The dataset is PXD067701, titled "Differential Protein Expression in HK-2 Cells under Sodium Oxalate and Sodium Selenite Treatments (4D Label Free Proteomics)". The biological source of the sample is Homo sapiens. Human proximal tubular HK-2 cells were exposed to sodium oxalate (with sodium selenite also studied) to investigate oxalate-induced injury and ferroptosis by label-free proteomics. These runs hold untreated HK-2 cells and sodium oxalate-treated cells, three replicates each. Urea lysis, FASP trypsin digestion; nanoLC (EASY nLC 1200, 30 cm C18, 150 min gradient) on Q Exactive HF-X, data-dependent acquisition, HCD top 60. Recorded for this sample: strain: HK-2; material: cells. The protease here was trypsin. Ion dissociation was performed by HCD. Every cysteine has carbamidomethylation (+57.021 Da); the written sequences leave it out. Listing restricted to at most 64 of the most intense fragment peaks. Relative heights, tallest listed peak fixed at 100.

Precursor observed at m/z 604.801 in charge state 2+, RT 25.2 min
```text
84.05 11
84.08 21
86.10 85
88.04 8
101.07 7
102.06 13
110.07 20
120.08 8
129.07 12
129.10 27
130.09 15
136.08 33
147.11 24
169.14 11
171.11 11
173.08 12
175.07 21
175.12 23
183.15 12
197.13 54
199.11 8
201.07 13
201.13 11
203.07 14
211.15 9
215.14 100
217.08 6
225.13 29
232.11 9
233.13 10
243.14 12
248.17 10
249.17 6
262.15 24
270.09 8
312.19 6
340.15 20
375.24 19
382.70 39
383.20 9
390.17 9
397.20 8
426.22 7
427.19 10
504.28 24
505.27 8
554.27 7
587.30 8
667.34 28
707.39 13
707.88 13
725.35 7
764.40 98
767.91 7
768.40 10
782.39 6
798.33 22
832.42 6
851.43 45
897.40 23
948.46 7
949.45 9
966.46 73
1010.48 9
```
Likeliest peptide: EIDSPYEISR
Reliability: firm, 99%
Calculated mass: 1207.5721 Da; Bonds covered: 7 of 9; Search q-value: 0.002; Protein match: Dolichyl-diphosphooligosaccharide--protein glycosyltransferase subunit 1 (RPN1, P04843); Residues: 382-391; Species: Homo sapiens; Order taken from the database: E1-I2, P5-Y6
Interpreted peaks:
215.14 a_2
764.40 y_6
86.10 imm. L/I
966.46 y_8
851.43 y_7
382.70 y_6++
136.08 imm. Y
225.13 b_2-H2O
504.28 y_4
262.15 y_2
175.12 y_1
175.07 DS-CO internal
340.15 b_3-H2O
375.24 y_3
203.07 DS internal
102.06 a_1
243.14 b_2
201.13 IS internal
84.05 imm. E-H2O
427.19 b_4-H2O
88.04 imm. D
948.46 y_8-H2O